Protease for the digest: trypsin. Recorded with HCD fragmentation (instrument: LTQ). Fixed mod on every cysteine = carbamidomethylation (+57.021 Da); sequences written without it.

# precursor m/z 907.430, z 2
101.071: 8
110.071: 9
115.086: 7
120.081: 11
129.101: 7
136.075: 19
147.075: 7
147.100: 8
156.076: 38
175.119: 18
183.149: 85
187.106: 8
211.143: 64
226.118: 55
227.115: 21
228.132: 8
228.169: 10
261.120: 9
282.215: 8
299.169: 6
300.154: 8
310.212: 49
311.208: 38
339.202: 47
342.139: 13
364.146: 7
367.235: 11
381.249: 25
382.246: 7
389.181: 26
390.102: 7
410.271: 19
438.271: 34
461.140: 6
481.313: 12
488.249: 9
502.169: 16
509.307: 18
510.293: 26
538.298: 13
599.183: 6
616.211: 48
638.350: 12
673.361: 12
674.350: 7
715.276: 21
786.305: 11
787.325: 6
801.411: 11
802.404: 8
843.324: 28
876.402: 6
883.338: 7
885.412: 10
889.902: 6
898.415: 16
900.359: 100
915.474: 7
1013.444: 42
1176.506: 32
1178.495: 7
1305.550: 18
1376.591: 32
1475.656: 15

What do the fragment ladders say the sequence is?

The precursor is at m/z 907.430, its charge is 2+, and its neutral mass is 1812.845 Da.

Start at 19.018 (water plus a proton) and follow the y series from the C-terminus:
y1 156.076: +137.058 = H
y2 227.115: +71.039 = A
y3 342.139: +115.024 = D
y4 502.169: +160.030 = C(+57.02)
y5 616.211: +114.042 = N
y6 715.276: +99.065 = V
y? 900.359: +185.083 = a gap, perhaps A + N, or G + Q
y? 1013.444: +113.085 = L/I
y? 1176.506: +163.062 = Y
y? 1305.550: +129.044 = E
y? 1376.591: +71.041 = A
y? 1475.656: +99.065 = V
MH+ exceeds the last y ion by 338.20, corresponding to a stretch of undetermined residues

The b ladder begins at 1.007 (a proton) and is read from the N-terminus:
b? 226.118: +225.111 = a gap, perhaps P + Q
b? 339.202: +113.084 = L/I
b? 438.271: +99.069 = V
b? 509.307: +71.036 = A
b? 638.350: +129.043 = E
b? 801.411: +163.061 = Y

Reading, N- to C-terminus: [225.111]LVAEYL[185.083]VNCDAH (unresolved stretches are given as masses). Any L could be I.

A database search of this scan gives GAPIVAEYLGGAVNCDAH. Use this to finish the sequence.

225.111 = GAP (calculated 225.111)
185.083 = GGA (calculated 185.080)
Total: 1812.846 Da calculated, 1812.845 Da from the precursor.

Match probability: 0.99
Peak annotations: 101.071 (a2), 110.071 (imm(H)), 136.075 (imm(Y)), 156.076 (y1), 183.149 (int PI-CO), 211.143 (int PI), 226.118 (b3), 227.115 (y2), 228.132 (int LGG), 299.169 (int LGGA), 300.154 (int VAE), 310.212 (int PIV), 311.208 (a4), 339.202 (b4), 342.139 (y3), 381.249 (int APIV), 438.271 (b5), 461.140 (int NCDA), 481.313 (a6), 502.169 (y4), 509.307 (b6), 510.293 (int PIVAE), 599.183 (y5-NH3), 616.211 (y5), 638.350 (b7), 715.276 (y6), 801.411 (b8), 883.338 (y9-NH3), 898.415 (prec-H2O++), 900.359 (y9), 1013.444 (y10), 1176.506 (y11), 1305.550 (y12), 1376.591 (y13), 1475.656 (y14)